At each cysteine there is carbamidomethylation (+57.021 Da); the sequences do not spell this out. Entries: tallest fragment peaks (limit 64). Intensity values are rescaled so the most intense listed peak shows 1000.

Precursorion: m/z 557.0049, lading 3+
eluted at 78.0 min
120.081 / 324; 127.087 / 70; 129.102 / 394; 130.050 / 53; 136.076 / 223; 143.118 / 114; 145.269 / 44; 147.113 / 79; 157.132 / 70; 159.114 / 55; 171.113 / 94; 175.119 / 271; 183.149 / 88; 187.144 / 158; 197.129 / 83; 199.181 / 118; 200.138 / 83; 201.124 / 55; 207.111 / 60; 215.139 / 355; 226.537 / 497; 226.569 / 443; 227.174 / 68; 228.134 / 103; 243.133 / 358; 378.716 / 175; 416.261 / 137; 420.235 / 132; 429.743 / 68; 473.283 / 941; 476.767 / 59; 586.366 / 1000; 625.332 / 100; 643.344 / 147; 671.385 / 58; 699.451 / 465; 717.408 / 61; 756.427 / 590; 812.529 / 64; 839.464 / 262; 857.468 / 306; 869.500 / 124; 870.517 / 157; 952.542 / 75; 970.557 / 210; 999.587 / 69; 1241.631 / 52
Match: ITLKDGQTLILGGLAR
P(correct): 0.70
Alternative assignments: ITLKDGQTLIIGGLAR (0.25)
Peak annotations for the leading candidate: 175.119: y1 | 416.261: y4 | 473.283: y5 | 586.366: y6 | 699.451: y7 | 812.529: y8 | 215.139: b2 | 756.427: b7 | 378.716: b7++ | 857.468: b8 | 970.557: b9 | 197.129: b2-H2O | 839.464: b8-H2O | 420.235: b8-H2O++ | 952.542: b9-H2O | 187.144: a2 | 143.118: int. LG-CO | 171.113: int. LG | 199.181: int. LI-CO | 227.174: int. LI | 228.134: int. LGG

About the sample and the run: The sample was sourced from Fervidobacterium changbaicum. Protease: trypsin. Acquisition was done on Orbitrap Exploris 480.